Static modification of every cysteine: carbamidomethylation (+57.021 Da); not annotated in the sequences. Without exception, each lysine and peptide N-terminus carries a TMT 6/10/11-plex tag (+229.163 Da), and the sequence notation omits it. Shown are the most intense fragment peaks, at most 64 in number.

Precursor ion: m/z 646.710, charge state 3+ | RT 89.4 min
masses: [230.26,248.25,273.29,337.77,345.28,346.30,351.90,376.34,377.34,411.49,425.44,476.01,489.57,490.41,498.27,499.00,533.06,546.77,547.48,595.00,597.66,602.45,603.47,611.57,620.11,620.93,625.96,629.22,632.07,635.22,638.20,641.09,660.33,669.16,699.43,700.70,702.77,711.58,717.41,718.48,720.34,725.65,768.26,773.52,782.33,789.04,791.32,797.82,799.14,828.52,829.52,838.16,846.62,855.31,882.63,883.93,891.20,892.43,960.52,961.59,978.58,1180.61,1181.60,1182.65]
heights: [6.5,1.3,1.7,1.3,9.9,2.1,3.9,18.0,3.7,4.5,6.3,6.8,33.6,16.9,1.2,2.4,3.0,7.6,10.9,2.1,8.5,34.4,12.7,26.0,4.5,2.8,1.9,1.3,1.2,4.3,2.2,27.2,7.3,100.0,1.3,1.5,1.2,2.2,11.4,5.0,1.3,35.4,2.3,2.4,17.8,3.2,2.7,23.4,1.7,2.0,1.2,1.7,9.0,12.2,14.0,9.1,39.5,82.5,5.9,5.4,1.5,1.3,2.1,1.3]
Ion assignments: 376.34 y1 +K; 489.57 y2 +I; 602.45 y3 +L; 717.41 y4 +D; 846.62 y5 +E; 797.82 y9²⁺; 345.28 b1 +D; 351.90 b2²⁺ +K; 425.44 b3²⁺ +F; 546.77 b5²⁺ +EN; 611.57 b6²⁺ +E; 669.16 b7²⁺ +D; 725.65 b8²⁺ +L; 782.33 b9²⁺ +I; 641.09 prec-H2O³⁺; 377.34 y1 13C; 603.47 y3 13C; 718.48 y4 13C
Proposed sequence: DKFENEDLIK
Certainty: very high, 99%
PTMs: only the fixed ones; Formula: C79[13C]12H147N16[15N]3O26; Monoisotopic mass: 1937.1078 Da; Bond coverage: 8 of 9; Organism: Paratrimastix pyriformis; Neutral mass: 1937.108 Da; Residues whose order the peaks leave open: E4-N5

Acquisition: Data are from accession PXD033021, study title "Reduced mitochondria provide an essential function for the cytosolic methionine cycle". Organism(s): Paratrimastix pyriformis. The sample: material: cells; tmt channels: differential centrifugation subcellular fractions (LOPIT). The protease here was trypsin. Note that the data were acquired on Orbitrap Fusion with CID fragmentation. Fragment masses are of low resolution, good to about 0.5 m/z.